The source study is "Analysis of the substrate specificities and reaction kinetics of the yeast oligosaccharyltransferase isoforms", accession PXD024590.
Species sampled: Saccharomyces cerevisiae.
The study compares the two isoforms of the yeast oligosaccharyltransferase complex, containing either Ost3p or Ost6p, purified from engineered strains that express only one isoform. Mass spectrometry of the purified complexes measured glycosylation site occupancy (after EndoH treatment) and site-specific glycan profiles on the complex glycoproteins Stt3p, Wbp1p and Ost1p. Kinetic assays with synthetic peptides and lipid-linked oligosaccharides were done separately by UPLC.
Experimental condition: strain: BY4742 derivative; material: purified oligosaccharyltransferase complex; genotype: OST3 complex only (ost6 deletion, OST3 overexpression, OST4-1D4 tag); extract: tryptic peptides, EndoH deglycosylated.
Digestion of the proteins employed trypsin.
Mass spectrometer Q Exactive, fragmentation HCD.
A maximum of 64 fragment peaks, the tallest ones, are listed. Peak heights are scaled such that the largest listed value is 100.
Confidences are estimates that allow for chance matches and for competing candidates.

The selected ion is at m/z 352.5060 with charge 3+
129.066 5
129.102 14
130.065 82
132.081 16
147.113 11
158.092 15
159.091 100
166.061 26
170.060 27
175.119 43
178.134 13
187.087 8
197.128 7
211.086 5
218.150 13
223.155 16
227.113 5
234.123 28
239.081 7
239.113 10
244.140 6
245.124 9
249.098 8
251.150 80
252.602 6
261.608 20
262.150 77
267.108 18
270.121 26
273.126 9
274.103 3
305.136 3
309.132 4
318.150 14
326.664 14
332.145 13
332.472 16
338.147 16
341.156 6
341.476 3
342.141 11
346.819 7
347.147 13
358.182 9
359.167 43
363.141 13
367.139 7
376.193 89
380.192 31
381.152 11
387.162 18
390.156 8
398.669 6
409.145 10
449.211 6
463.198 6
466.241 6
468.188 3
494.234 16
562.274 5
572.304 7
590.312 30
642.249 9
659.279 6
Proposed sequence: LHENWNSR, 99%
Modifications: none
Precursor error: +1.6 ppm
Share of listed intensity explained: 54%
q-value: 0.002
Species: Saccharomyces cerevisiae
Marked peaks: 175.119 -> y1 +R; 262.150 -> y2 +S; 376.193 -> y3 +N; 562.274 -> y4 +W; 251.150 -> b2 +LH; 380.192 -> b3 +E; 494.234 -> b4 +N; 158.092 -> y1-NH3; 244.140 -> y2-H2O; 245.124 -> y2-NH3; 358.182 -> y3-H2O; 359.167 -> y3-NH3; 273.126 -> y4-NH3 2+; 463.198 -> y7-NH3 2+; 332.145 -> b5-NH3 2+; 223.155 -> a2; 466.241 -> a4; 239.113 -> internal HE-CO; 249.098 -> internal HE-H2O; 267.108 -> internal HE; 363.141 -> internal HEN-H2O; 381.152 -> internal HEN; 159.091 -> W immonium